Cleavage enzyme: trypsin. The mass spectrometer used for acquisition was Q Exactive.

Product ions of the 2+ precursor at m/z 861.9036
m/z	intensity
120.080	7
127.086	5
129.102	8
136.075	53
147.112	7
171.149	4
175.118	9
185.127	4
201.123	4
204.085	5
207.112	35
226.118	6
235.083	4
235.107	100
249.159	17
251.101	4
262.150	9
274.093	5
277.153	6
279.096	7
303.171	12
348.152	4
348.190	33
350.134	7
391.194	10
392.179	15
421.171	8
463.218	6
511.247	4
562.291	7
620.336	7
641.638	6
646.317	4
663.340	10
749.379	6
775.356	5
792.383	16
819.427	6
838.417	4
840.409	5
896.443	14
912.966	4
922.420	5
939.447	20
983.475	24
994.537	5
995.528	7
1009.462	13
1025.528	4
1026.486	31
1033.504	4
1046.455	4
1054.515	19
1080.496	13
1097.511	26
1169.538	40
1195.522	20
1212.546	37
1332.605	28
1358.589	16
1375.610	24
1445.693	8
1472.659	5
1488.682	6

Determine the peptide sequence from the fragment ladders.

The uncharged mass of the precursor at m/z 861.9036 (2+) is 1721.793 Da.

Start at 19.018 (water plus a proton) and follow the y series from the C-terminus:
y1 175.118: +156.100 = R
y2 262.150: +87.032 = S
y3 391.194: +129.044 = E
y4 562.291: +171.097 = K(+43.01)
y5 663.340: +101.049 = T
y6 792.383: +129.043 = E
y7 939.447: +147.064 = F
y8 1026.486: +87.039 = S
y9 1097.511: +71.025 = A
y10 1212.546: +115.035 = D
y11 1375.610: +163.064 = Y
y12 1488.682: +113.072 = L/I
From the final y ion to the whole peptide (MH+): 234.12 = tentatively A + Y, or F + S, or H + P, order unknown

We read the b series from the N-terminus, starting from a proton (1.007):
b2 235.107: +234.100 = tentatively A + Y, or F + S, or H + P, order unknown
b3 348.190: +113.083 = L/I
b4 511.247: +163.057 = Y
b? 1332.605: +821.358 = a gap (residues unknown)
MH+ less water exceeds the last b ion by 372.18, corresponding to a gap (residues unknown)

Together the steps give <gap 234.100>LYDASFETK[Carbamyl]ESR, with each open stretch written as its mass. Any L could be I.

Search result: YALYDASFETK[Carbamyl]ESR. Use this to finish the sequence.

Gap 234.100 -> YA (234.100)
Whole peptide: calculated 1721.790 Da, measured 1721.793.

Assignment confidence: 90%
What each peak is: 120.080 -> imm(F); 136.075 -> imm(Y); 175.118 -> y(1); 185.127 -> internal AL; 207.112 -> a(2); 235.107 -> b(2); 249.159 -> internal LY-CO; 251.101 -> internal YD-CO; 262.150 -> y(2); 277.153 -> internal LY; 279.096 -> internal YD; 348.190 -> b(3); 350.134 -> internal YDA; 391.194 -> y(3); 392.179 -> internal LYD; 421.171 -> internal DASF; 463.218 -> internal ALYD; 511.247 -> b(4); 562.291 -> y(4); 646.317 -> y(5)-NH3; 663.340 -> y(5); 775.356 -> y(6)-NH3; 792.383 -> y(6); 922.420 -> y(7)-NH3; 939.447 -> y(7); 1009.462 -> y(8)-NH3; 1026.486 -> y(8); 1080.496 -> y(9)-NH3; 1097.511 -> y(9); 1195.522 -> y(10)-NH3; 1212.546 -> y(10); 1332.605 -> b(11); 1358.589 -> y(11)-NH3; 1375.610 -> y(11); 1488.682 -> y(12)